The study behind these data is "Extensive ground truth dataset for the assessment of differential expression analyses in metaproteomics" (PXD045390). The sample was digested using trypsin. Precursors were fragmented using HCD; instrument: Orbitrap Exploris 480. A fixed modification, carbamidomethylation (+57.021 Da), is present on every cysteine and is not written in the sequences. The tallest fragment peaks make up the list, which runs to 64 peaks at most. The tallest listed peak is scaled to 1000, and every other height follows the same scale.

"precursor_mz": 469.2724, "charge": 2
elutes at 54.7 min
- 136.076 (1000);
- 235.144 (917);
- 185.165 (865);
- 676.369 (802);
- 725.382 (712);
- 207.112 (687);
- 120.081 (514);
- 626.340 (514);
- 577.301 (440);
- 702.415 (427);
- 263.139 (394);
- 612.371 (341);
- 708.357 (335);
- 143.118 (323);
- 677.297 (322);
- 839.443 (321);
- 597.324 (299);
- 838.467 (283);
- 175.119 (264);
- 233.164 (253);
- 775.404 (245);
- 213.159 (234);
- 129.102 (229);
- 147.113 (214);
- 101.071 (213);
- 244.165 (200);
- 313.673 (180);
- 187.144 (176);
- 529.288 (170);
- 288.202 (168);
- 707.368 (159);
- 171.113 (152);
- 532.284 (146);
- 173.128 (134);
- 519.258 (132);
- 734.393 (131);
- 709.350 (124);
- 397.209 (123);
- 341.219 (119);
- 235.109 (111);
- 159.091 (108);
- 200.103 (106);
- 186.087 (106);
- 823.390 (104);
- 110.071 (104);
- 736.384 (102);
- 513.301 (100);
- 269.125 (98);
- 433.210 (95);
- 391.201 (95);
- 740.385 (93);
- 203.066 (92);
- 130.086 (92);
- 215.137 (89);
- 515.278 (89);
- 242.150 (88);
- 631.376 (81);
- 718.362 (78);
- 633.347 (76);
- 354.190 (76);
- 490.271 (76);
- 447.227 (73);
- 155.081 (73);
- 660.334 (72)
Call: VLQSLSYK
Chance of being right: 99%
Also possible: nothing close
Mods: none
Elemental formula: C43H72N10O13
Intensity explained: 32%
Bond coverage: 5 of 7
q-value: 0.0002
Measured neutral mass: 936.530 Da
Order taken from the database: S4-L5, S6-Y7
Matched peaks: y_1 at 147.113 | y_3 at 397.209 | y_5 at 597.324 | y_6 at 725.382 | y_7 at 838.467 | b_2 at 213.159 | b_3 at 341.219 | y_1-18 at 129.102 | y_1-17 at 130.086 | y_6-18 at 707.368 | y_6-17 at 708.357 | y_6-18^2 at 354.190 | a_2 at 185.165 | Q immonium at 101.071 | Y immonium at 136.076
Likely co-fragmented peptide: AGANPPWAR, charge 2, m/z 470.24; its peaks: y_1 at 175.119 | b_3 at 200.103 | y_4 at 529.288 | y_5 at 626.340 | y_6 at 740.385